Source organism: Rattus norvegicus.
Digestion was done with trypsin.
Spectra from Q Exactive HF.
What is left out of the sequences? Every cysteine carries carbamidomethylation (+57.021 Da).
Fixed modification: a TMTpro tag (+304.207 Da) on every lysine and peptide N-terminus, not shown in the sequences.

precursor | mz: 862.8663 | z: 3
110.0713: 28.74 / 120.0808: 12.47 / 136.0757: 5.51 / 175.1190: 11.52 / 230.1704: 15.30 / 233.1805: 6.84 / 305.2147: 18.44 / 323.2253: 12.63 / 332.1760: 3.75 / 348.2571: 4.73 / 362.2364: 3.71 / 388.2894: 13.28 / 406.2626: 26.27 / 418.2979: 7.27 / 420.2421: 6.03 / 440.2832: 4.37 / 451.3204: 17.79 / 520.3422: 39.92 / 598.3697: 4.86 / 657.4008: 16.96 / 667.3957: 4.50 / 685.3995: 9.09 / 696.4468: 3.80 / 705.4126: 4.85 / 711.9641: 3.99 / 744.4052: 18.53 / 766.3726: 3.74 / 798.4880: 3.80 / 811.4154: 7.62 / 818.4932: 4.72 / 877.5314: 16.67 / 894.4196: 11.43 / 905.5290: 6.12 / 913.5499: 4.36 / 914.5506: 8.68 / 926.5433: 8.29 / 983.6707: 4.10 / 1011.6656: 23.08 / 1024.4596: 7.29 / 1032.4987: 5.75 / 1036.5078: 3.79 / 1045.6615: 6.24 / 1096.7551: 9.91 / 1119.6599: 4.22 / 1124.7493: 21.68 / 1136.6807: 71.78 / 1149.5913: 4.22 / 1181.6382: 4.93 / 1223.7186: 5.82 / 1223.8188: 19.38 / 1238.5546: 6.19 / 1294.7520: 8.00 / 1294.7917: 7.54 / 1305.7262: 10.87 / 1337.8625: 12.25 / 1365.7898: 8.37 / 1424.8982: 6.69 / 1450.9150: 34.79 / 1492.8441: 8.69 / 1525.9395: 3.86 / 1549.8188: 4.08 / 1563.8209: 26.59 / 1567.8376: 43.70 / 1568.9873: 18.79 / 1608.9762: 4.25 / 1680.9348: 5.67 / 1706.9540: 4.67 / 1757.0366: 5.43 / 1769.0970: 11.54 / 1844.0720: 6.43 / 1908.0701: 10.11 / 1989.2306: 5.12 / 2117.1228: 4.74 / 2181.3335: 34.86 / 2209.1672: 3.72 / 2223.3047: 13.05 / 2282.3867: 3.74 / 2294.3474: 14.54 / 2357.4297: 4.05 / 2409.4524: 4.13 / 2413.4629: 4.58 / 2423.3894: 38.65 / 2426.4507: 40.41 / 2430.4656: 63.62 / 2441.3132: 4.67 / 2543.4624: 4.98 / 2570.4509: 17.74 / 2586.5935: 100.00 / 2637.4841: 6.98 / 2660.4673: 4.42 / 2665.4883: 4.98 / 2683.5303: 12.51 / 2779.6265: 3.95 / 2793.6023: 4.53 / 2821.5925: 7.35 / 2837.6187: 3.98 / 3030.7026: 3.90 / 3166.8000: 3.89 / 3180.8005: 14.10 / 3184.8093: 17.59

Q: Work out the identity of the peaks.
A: y1 at 175.12; tag ion at 305.21; b1 at 406.26; y5 at 598.37; y6-H2O at 667.40; y6 at 685.40; b4 at 705.41; y7 at 798.49; b5 at 818.49; a6 at 877.53; b6 at 905.53; y9 at 926.54; y11-NH3 at 1119.66; y11 at 1136.68; b8 at 1450.92; y12 at 1568.99; y14 at 1769.10; b14 at 1989.23; y18 at 2181.33; prec at 2586.59

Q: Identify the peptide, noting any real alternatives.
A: TPTTLSIKPLGAISPVLNR (high, 99%)

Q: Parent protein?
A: PDZ domain-containing protein 8 (Pdzd8, D3ZXY2), residues 524 to 542.

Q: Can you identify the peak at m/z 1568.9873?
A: That peak, m/z 1568.9873, is y12: the last 12 residues (KPLGAISPVLNR), charge 1+.

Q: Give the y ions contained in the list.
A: y1, y5, y6, y7, y9, y11, y12, y14 and y18.

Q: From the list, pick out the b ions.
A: b1, b4, b5, b6, b8 and b14.